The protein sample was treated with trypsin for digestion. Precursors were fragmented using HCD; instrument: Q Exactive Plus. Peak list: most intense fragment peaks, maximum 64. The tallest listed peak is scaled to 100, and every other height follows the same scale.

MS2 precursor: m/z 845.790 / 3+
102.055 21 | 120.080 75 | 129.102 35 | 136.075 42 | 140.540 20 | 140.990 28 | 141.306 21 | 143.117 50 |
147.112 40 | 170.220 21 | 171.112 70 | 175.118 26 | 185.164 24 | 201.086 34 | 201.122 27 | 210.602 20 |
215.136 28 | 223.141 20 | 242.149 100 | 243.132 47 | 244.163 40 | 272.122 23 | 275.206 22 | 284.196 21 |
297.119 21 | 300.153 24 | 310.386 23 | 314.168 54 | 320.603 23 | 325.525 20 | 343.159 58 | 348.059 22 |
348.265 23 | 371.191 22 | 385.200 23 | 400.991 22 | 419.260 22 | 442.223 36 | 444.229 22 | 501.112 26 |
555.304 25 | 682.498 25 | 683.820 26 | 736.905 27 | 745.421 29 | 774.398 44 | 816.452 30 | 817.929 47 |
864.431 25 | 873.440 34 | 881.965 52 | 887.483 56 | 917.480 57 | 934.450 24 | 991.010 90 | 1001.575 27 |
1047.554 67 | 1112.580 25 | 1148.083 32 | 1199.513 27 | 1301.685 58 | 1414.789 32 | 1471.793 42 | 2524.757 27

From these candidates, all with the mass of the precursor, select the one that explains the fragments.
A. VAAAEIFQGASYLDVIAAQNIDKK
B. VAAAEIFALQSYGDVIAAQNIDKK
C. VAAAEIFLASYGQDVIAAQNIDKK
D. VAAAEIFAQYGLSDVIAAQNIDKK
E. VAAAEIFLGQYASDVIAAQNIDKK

VAAAEIFAQYGLSDVIAAQNIDKK, option D. Ion matches (b and y): 12 for A, 13 for B, 12 for C, 17 for D and 13 for E.

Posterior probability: 0.99
Ion assignments: 147.11 = y1, 275.21 = y2, 745.42 = y6, 816.45 = y7, 887.48 = y8, 1301.69 = y12, 1414.79 = y13, 1471.79 = y14, 817.93 = y15++, 881.97 = y16++, 917.48 = y17++, 991.01 = y18++, 1047.55 = y19++, 171.11 = b2, 242.15 = b3, 442.22 = b5, 555.30 = b6, 129.10 = y1-H2O, 873.44 = y16-NH3++, 143.12 = a2, 201.09 = int AE, 201.12 = int LS, 215.14 = int EI-CO, 243.13 = int EI, 272.12 = int AAE, 284.20 = int VIA, 314.17 = int AEI, 343.16 = int NID, 102.06 = immonium E, 120.08 = immonium F, 136.08 = immonium Y